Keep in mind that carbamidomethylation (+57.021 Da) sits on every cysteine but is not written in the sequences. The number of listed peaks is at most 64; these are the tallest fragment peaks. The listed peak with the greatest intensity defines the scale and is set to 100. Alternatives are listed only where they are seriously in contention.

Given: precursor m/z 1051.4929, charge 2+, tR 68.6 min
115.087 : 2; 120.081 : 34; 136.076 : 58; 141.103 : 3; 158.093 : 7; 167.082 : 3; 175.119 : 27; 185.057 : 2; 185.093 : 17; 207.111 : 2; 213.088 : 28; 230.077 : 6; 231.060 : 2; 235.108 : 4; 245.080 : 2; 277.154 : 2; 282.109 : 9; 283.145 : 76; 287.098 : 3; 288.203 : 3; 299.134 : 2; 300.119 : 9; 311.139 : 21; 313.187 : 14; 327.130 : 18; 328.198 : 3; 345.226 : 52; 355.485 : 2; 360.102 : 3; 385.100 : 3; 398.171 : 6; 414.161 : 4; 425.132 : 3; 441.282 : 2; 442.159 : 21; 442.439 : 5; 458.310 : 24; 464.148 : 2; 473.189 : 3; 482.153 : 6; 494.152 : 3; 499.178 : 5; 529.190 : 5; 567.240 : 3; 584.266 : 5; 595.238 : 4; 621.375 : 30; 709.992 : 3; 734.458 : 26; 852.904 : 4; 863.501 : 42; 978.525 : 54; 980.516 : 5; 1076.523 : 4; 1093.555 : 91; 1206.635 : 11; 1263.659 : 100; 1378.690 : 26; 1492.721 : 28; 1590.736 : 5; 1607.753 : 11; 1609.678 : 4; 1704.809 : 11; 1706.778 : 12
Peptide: YFSPDNDGIDDELYIGLR
Posterior probability: 99%
Mods: none
Formula: C94H136N22O33
Calculated mass: 2100.9640 Da
Explained intensity: 91%
Cleavages seen: 16 of 17
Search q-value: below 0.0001
Measured neutral mass: 2100.971 Da
Ions assigned:
m/z 175.119: y1
m/z 288.203: y2
m/z 345.226: y3
m/z 458.310: y4
m/z 621.375: y5
m/z 734.458: y6
m/z 863.501: y7
m/z 978.525: y8
m/z 1093.555: y9
m/z 1206.635: y10
m/z 1263.659: y11
m/z 1378.690: y12
m/z 1492.721: y13
m/z 1607.753: y14
m/z 1704.809: y15
m/z 852.904: y15^2+
m/z 311.139: b2
m/z 398.171: b3
m/z 158.093: y1-NH3
m/z 328.198: y3-NH3
m/z 441.282: y4-NH3
m/z 1076.523: y9-NH3
m/z 1590.736: y14-NH3
m/z 283.145: a2
m/z 167.082: SP-H2O internal
m/z 185.093: SP internal
m/z 207.111: FS-CO internal
m/z 213.088: PD internal
m/z 230.077: DN internal
m/z 231.060: DD internal
m/z 235.108: FS internal
m/z 277.154: LY internal
m/z 282.109: SPD-H2O internal
m/z 287.098: NDG internal
m/z 300.119: SPD internal
m/z 327.130: PDN internal
m/z 360.102: DDE internal
m/z 414.161: SPDN internal
m/z 442.159: PDND internal
m/z 473.189: IDDE internal
m/z 499.178: PDNDG internal
m/z 120.081: imm. F
m/z 136.076: imm. Y

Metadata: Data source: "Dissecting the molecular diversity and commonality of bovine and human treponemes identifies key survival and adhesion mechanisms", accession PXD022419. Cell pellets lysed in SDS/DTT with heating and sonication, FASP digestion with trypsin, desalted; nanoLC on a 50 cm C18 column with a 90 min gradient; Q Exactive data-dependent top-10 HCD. Recorded for this sample: material: cell pellet. The enzyme used for digestion was trypsin. Analysis was carried out on Q Exactive.